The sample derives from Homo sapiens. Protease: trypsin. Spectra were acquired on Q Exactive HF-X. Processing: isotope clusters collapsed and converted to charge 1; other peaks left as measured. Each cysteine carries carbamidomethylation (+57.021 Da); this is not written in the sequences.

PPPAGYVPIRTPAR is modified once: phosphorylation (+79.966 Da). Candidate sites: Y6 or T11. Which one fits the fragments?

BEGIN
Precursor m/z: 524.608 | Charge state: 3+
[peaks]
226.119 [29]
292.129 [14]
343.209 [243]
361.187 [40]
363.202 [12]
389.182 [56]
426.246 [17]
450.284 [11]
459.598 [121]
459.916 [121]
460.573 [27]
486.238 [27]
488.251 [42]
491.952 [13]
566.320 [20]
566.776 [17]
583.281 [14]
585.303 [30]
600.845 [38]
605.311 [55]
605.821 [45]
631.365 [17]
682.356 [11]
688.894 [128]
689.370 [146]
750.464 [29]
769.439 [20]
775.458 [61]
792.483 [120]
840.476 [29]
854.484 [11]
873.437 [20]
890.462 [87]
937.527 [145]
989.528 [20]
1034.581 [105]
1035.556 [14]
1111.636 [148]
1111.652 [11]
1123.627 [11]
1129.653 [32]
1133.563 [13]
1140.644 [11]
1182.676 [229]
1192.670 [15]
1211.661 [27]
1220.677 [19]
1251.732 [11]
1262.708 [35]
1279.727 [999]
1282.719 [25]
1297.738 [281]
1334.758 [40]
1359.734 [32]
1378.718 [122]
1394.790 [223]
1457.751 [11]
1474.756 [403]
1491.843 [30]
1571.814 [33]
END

The location is T11: PPPAGYVPIRT(ph)PAR. With the modification on T11 there is a fit to b6 at 583.281, y7 at 890.462 and y8 at 989.528; with it on Y6 there is not.

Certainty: secure
Peak annotations:
y12-H3PO4 1279.727
y13 1474.756
y3 343.209
y11-H3PO4 1182.676
y10-H3PO4 1111.636
y13-H3PO4(2+) 688.894
y7-H3PO4 792.483
y7 890.462
int(PAGY) 389.182
y10(2+) 605.311
int(PAGYV) 488.251
precursor 1571.814
int(PPAGYV) 585.303
int(PAG) 226.119
int(PPAGY) 486.238
y8 989.528
y7-NH3 873.437
b11-H3PO4(2+) 566.320
y4-H3PO4 426.246
int(AGY) 292.129
b6 583.281
precursor-H3PO4(3+) 491.952
b4 363.202
b7 682.356